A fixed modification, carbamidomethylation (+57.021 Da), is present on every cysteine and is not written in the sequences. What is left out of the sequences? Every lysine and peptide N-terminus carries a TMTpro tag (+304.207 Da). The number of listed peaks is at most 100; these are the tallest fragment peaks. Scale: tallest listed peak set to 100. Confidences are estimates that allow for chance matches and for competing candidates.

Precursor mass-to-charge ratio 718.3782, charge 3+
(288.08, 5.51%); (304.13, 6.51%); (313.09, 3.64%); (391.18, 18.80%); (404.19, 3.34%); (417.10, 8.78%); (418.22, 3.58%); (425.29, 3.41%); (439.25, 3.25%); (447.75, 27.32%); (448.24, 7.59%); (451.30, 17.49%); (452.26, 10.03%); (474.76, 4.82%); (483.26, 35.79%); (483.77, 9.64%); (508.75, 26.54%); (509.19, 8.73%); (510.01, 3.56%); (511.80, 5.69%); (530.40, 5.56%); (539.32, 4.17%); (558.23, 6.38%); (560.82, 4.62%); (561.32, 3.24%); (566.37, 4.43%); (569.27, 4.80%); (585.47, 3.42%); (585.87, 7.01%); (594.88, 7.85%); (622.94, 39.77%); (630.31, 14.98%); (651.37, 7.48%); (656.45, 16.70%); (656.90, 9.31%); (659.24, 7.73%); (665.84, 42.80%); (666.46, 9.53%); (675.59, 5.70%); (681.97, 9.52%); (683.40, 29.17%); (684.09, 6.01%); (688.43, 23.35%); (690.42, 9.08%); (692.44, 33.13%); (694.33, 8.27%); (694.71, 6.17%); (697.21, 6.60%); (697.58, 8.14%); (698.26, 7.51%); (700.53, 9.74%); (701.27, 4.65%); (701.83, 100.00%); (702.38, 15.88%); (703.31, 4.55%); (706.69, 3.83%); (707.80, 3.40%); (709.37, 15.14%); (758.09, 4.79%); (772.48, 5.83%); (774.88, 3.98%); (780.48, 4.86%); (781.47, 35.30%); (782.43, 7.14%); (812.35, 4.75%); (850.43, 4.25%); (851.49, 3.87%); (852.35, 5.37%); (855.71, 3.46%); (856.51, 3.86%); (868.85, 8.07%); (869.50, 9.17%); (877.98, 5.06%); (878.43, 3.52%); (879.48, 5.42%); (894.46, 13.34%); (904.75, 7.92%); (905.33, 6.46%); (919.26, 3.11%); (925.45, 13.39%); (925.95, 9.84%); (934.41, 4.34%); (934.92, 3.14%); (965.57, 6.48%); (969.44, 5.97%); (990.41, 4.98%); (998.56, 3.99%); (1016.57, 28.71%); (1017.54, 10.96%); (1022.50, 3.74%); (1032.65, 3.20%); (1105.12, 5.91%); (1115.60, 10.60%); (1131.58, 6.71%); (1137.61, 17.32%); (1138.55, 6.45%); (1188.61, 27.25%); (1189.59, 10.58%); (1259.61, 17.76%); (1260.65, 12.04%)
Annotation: y(2) (304.13), y(4) (530.40), y(6) (772.48), y(8) (1016.57), y(8)^2 (508.75), y(9) (1131.58), y(9)^2 (566.37), y(10) (1188.61), y(10)^2 (594.88), y(11) (1259.61), y(11)^2 (630.31), b(2) (539.32), b(4) (781.47), b(5) (894.46), b(5)^2 (447.75), b(6) (965.57), b(6)^2 (483.26), b(7) (1022.50), b(8) (1137.61), b(8)^2 (569.27), b(13)^2 (868.85), b(14)^2 (925.45), y(8)-H2O (998.56), b(4) iso1 (782.43), y(8) iso1 (1017.54), b(8) iso1 (1138.55), y(10) iso1 (1189.59), y(11) iso1 (1260.65)
Suggested sequence: FSNQIAGDPM[+15.9949]IELIER
Probability correct: 65%
Close rivals: FSNQIAGDPM[+15.9949]IELLER (30%)

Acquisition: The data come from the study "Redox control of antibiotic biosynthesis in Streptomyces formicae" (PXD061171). Sample: Streptomyces formicae. The enzyme used for digestion was trypsin. The peptide ions were fragmented by CID; the mass spectrometer was Orbitrap Eclipse. Fragment m/z values are accurate only to about 0.5.